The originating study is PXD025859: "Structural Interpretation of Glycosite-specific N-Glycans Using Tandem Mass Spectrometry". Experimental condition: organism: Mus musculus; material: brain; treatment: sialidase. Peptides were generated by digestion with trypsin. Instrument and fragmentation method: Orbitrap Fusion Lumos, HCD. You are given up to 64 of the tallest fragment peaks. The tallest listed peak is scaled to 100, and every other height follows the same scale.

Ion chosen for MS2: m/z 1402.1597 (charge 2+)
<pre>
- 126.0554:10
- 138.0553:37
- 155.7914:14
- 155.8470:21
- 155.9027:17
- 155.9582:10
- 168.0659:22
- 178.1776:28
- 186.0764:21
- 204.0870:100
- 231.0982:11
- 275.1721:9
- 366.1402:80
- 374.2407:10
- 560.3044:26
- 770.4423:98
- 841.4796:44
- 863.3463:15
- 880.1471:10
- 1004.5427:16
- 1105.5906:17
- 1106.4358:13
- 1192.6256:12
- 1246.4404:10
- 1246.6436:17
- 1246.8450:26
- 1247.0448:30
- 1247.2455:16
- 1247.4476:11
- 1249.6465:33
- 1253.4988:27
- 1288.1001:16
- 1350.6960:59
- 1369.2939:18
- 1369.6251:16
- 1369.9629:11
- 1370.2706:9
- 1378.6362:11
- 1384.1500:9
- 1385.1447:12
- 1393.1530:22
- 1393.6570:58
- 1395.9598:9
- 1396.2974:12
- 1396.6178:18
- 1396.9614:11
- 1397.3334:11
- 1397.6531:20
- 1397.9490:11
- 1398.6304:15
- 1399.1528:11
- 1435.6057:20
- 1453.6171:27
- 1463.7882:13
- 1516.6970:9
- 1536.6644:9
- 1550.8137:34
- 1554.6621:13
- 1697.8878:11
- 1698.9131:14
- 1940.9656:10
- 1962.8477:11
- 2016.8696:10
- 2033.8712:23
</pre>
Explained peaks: no ion series assigned
Top candidate: unidentified